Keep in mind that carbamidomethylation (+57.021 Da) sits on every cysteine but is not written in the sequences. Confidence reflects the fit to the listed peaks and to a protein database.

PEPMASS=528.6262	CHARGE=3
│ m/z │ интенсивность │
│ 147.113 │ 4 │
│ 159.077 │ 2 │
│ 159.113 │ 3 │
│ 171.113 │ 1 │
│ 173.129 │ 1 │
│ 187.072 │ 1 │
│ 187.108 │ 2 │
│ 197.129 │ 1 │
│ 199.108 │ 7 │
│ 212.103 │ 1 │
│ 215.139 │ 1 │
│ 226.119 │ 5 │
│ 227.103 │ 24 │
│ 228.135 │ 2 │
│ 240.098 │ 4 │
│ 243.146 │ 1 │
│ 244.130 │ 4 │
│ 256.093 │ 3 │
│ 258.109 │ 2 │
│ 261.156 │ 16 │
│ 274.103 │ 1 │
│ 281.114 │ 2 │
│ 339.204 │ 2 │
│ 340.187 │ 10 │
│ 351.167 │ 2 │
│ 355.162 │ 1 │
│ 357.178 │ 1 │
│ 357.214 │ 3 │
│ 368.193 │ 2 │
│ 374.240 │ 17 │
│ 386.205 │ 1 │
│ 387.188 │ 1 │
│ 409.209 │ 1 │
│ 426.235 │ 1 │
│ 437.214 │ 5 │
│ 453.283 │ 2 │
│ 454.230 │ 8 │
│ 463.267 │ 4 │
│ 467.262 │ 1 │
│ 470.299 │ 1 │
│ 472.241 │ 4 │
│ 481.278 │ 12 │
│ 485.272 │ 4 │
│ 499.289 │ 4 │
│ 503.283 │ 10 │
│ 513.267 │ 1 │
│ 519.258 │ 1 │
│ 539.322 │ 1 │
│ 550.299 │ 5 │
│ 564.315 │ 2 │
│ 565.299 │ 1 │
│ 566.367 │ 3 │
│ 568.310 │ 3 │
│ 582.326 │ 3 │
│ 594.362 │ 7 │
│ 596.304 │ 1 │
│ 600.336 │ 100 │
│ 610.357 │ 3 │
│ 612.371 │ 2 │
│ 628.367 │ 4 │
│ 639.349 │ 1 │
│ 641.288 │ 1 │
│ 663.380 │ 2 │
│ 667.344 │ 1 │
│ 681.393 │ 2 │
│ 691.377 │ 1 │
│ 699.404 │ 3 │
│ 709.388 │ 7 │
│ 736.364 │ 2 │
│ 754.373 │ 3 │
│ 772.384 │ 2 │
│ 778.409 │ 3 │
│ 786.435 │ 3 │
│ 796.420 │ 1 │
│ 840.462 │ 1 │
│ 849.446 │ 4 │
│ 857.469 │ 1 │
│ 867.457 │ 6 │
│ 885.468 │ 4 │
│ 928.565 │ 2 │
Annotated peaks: 147.113 (y1+); 261.156 (y2+); 374.240 (y3+); 503.283 (y4+); 600.336 (y5+); 699.404 (y6+); 786.435 (y7+); 857.469 (y8+); 258.109 (b2+); 386.205 (b3+); 499.289 (b4+); 612.371 (b5+); 885.468 (b8+); 243.146 (y2-H2O+); 244.130 (y2-NH3+); 357.214 (y3-NH3+); 485.272 (y4-H2O+); 582.326 (y5-H2O+); 681.393 (y6-H2O+); 240.098 (b2-H2O+); 368.193 (b3-H2O+); 481.278 (b4-H2O+); 594.362 (b5-H2O+); 709.388 (b6-H2O+); 867.457 (b8-H2O+); 159.077 (internal-AS); 159.113 (internal-SV-CO); 187.072 (internal-DA); 187.108 (internal-SV); 197.129 (internal-VP); 199.108 (internal-PE-CO); 227.103 (internal-PE); 228.135 (internal-LN); 256.093 (internal-DAS-H2O); 274.103 (internal-DAS); 340.187 (internal-PEL); 357.178 (internal-ELN); 387.188 (internal-IDAS); 454.230 (internal-PELN); 470.299 (internal-KLID)
Hits:
1) EQKLIDASVPELNK	99%
Share of listed intensity explained: 78% | Bond coverage: 12 of 13 | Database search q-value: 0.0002 | Taxon: Caenorhabditis elegans | Stretches of unproven order: E1-Q2

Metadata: Taxon: Caenorhabditis elegans. Sample details: strain: syp-4::ha(ie29); gfp::cosa-1(meIs8); genotype: HA-tagged SYP-4, GFP-tagged COSA-1; material: meiotic nuclei from germline; time: young adult (48 hours after L1); medium: peptone-enriched nematode growth medium with E. coli OP50; treatment: bait: anti-HA antibody (SYP-4::HA); extract: anti-HA immunoprecipitation, in-gel digestion. Protein cleavage by chymotrypsin.